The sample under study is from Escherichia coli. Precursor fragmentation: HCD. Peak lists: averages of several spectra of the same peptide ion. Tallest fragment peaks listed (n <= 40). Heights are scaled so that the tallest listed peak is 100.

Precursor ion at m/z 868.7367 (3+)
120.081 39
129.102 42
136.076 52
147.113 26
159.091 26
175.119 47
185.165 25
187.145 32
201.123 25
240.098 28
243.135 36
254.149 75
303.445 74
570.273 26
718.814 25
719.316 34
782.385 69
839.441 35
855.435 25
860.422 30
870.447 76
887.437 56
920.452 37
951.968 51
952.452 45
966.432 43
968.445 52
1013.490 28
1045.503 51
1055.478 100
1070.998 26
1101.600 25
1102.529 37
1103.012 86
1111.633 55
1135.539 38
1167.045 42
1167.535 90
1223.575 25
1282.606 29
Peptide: ASIEDWETM[+15.9949]IDTNN[+0.9840]KGLVYMTR [0.45] / ASIEDWETM[+15.9949]IDTN[+0.9840]NKGLVYMTR [0.45]
Fragment annotation (top candidate):
120.081 39 unassigned
129.102 42 unassigned
136.076 52 imm. Y
147.113 26 unassigned
159.091 26 imm. W
175.119 47 y1
185.165 25 unassigned
187.145 32 unassigned
201.123 25 unassigned
240.098 28 unassigned
243.135 36 unassigned
254.149 75 b3-H2O
303.445 74 unassigned
570.273 26 y4
718.814 25 unassigned
719.316 34 unassigned
782.385 69 unassigned
839.441 35 y7
855.435 25 y15-CH4SO^2
860.422 30 unassigned
870.447 76 unassigned
887.437 56 y15^2
920.452 37 unassigned
951.968 51 y16^2
952.452 45 unassigned
966.432 43 unassigned
968.445 52 b17^2
1013.490 28 unassigned
1045.503 51 unassigned
1055.478 100 unassigned
1070.998 26 unassigned
1101.600 25 unassigned
1102.529 37 y18^2
1103.012 86 unassigned
1111.633 55 unassigned
1135.539 38 unassigned
1167.045 42 y19^2
1167.535 90 y19^2 iso1
1223.575 25 y20^2
1282.606 29 unassigned